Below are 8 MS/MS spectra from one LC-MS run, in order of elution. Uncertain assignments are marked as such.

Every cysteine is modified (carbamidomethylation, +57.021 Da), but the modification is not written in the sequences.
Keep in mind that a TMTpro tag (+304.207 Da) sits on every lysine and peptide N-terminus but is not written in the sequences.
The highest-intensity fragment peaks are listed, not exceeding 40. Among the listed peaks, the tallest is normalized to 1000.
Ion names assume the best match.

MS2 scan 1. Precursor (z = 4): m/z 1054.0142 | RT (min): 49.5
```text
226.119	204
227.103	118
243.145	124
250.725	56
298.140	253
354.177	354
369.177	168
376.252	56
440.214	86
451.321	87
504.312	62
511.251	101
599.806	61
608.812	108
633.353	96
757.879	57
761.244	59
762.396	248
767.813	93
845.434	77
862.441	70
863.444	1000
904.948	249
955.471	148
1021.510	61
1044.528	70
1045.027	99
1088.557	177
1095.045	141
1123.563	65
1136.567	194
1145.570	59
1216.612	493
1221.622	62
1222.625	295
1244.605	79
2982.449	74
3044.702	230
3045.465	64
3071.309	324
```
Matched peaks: 451.321 y1, 1222.625 y8, 904.948 y14^2, 955.471 y15^2, 376.252 b1, 504.312 b2, 633.353 b3, 762.396 b4, 863.444 b5, 1088.557 b7, 1216.612 b8, 1044.528 y17-H2O^2, 1045.027 y17-NH3^2, 1095.045 y18-H3PO4^2, 1145.570 y19-H3PO4^2, 845.434 b5-H2O, 226.119 int. PQ, 227.103 int. PE, 298.140 int. PEA, 354.177 int. PQQ, 369.177 int. PEAA, 440.214 int. PEAAA, 511.251 int. PEAAAA
Proposed sequence: AQEETPQQPEAAAAVTT[Phospho]PVTPAGHSHPETNSNEK (55%) or AQEETPQQPEAAAAVTTPVT[Phospho]PAGHSHPETNSNEK (30%) or other (15%)
The site of the modification is ambiguous.

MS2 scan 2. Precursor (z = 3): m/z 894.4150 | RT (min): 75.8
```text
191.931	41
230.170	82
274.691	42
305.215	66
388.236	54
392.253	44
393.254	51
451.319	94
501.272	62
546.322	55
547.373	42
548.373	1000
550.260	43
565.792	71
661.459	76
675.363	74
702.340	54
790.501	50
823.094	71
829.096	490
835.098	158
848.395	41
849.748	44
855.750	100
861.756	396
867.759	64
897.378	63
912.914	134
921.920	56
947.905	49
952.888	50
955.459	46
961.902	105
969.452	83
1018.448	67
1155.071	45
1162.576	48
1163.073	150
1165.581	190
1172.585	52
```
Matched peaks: 451.319 y1, 548.373 y2, 274.691 y2^2, 661.459 y3, 790.501 y4, 546.322 b3-H3PO4, 675.363 b4-H3PO4, 550.260 b7-H3PO4^2, 897.378 b13-H3PO4^2, 961.902 b14-H3PO4^2, 1018.448 b15-H3PO4^2, 861.756 parent-H3PO4^3, 305.215 whole tag
Proposed sequence: TAS[Phospho]ETRS[Phospho]EGSEYEEIPK (25%) or T[Phospho]ASETRS[Phospho]EGSEYEEIPK (15%) or TAS[Phospho]ETRSEGSEY[Phospho]EEIPK (10%) or TAS[Phospho]ET[Phospho]RSEGSEYEEIPK (10%) or other (40%)
The site of the modification is ambiguous.

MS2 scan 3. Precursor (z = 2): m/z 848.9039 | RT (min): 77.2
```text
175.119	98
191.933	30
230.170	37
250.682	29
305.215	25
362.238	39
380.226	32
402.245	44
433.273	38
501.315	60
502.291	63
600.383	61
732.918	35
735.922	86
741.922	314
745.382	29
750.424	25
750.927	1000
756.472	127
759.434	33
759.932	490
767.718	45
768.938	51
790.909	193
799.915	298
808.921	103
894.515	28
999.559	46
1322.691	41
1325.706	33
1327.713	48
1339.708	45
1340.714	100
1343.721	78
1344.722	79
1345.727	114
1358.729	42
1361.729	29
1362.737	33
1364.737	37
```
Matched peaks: 175.119 y1, 402.245 y3, 501.315 y4, 600.383 y5, 756.472 y7, 362.238 b1, 433.273 b2, 999.559 y10-H3PO4, 502.291 b3-H3PO4, 799.915 parent-H3PO4^2, 305.215 whole tag
Proposed sequence: GAS[Phospho]SSS[Phospho]GVVVQVR (50%) or GAS[Phospho]S[Phospho]SSGVVVQVR (30%) or GAS[Phospho]SS[Phospho]SGVVVQVR (20%)
The site of the modification is ambiguous.

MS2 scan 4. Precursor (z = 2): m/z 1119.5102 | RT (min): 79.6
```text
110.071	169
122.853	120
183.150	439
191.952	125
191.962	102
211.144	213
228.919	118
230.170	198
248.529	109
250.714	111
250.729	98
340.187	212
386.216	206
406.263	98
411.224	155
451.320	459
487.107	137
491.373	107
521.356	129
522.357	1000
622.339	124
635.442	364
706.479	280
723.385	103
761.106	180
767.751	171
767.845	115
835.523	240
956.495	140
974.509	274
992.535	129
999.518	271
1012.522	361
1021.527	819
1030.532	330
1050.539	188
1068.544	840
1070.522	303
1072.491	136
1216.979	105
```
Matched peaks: 386.216 y3, 1068.544 y11, 406.263 b1, 622.339 b3, 723.385 b4, 1050.539 y11-H2O, 1072.491 b7-H3PO4, 1070.522 parent-H3PO4^2
Proposed sequence: TSETS[Phospho]IS[Phospho]PPGSSIGSPNR (60%) or TSETS[Phospho]ISPPGSSIGS[Phospho]PNR (15%) or other (25%)
The site of the modification is ambiguous.

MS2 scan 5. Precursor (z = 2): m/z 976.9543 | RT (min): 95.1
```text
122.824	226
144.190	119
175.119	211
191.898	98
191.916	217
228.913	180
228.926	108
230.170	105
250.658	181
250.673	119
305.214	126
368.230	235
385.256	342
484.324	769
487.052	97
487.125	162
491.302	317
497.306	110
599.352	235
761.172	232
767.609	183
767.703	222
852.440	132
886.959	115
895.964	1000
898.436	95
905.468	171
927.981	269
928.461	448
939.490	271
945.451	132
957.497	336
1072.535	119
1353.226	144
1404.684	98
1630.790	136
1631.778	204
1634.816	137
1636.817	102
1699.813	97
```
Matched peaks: 175.119 y1, 385.256 y3, 484.324 y4, 599.352 y5, 957.497 y9, 1072.535 y10, 368.230 y3-NH3, 939.490 y9-H2O, 898.436 b5-H3PO4, 305.214 whole tag
Proposed sequence: M[Oxidation]YS[Phospho]VDGVSDDVPIR (85%) or other (15%)
Elemental formula: C74[13C]7H131N18[15N]2O31PS
Stretches of unproven order: M1-V4, G6-D9, P12-I13

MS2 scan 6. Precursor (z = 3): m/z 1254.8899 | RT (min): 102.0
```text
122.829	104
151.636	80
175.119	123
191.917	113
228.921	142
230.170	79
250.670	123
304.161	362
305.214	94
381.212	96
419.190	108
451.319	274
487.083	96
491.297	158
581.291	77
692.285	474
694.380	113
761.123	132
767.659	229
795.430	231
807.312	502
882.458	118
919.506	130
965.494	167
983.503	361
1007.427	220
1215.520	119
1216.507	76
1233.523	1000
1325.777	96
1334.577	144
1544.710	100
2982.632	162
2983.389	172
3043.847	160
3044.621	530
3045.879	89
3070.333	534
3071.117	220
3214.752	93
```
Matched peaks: 175.119 y1, 304.161 y2, 419.190 y3, 692.285 y6, 581.291 b2, 694.380 b3, 795.430 b4, 882.458 b5, 983.503 b6, 1215.520 y11-NH3, 919.506 b6-CH4SO, 965.494 b6-H2O, 305.214 whole tag
Proposed sequence: M[Oxidation]ELTSTPSQESAGGDLQS[Phospho]PLTPESINGTDDER (35%) or M[Oxidation]ELTSTPSQESAGGDLQSPLT[Phospho]PESINGTDDER (15%) or M[Oxidation]ELTSTPS[Phospho]QESAGGDLQSPLTPESINGTDDER (15%) or M[Oxidation]ELTSTPSQES[Phospho]AGGDLQSPLTPESINGTDDER (15%) or other (20%)
The site of the modification is ambiguous.

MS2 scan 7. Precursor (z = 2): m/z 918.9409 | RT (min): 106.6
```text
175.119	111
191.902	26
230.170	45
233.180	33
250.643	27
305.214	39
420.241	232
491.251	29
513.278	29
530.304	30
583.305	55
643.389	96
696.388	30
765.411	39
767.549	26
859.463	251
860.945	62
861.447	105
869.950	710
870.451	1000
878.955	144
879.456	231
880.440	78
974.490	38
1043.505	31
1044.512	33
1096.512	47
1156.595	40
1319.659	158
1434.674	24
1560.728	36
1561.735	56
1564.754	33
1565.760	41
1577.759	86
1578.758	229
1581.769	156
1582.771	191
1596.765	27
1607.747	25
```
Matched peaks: 175.119 y1, 530.304 y4, 643.389 y5, 859.463 y7, 974.490 y8, 420.241 b1, 583.305 b2, 696.388 b3, 513.278 y4-NH3, 1043.505 y9-H3PO4, 1156.595 y10-H3PO4, 1319.659 y11-H3PO4, 765.411 b4-H3PO4, 880.440 b5-H3PO4, 1096.512 b7-H3PO4, 869.950 parent-H3PO4^2, 305.214 whole tag, 870.451 parent-H3PO4^2 iso1, 1044.512 y9-H3PO4 iso1
Proposed sequence: DYLS[Phospho]DSELNQLR (99%)
Elemental formula: C69[13C]7H123N18[15N]2O30P
Stretches of unproven order: S6-E7, N9-L11

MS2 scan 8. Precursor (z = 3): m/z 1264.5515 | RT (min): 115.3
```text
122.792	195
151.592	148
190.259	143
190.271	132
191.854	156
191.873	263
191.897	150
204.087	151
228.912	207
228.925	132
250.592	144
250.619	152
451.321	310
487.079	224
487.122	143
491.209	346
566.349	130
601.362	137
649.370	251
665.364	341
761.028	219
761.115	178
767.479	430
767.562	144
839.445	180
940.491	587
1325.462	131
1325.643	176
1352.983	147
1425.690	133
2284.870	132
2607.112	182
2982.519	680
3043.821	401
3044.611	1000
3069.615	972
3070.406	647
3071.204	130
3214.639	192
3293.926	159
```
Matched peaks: 451.321 y1, 566.349 y2, 839.445 y5, 940.491 y6, 665.364 b3, 601.362 b3-CH4SO
Proposed sequence: M[Oxidation]NVPET[Phospho]M[Oxidation]NEVLDMSDDEGEDAITGDTDK (25%) or M[Oxidation]NVPET[Phospho]MNEVLDM[Oxidation]SDDEGEDAITGDTDK (15%) or M[Oxidation]NVPETM[Oxidation]NEVLDMS[Phospho]DDEGEDAITGDTDK (15%) or other (45%)
The site of the modification is ambiguous.

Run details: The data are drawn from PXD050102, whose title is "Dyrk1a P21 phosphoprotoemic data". The biological material was derived from Mus musculus. The study characterises knock-in mice carrying a human autism-linked Dyrk1a frameshift mutation (I48K) and tests whether early chronic lithium treatment rescues their phenotypes. Whole-brain phospho-proteomes were compared between wild-type and mutant mice, vehicle- or lithium-treated, at postnatal day 21. Only two fraction runs are deposited, so each run likely holds several conditions. Sample conditions: material: whole brain; time: postnatal day 21; extract: phosphopeptide immunoaffinity enrichment. Peptides were generated by digestion with trypsin. Fragment spectra were generated by HCD and measured on Orbitrap Fusion.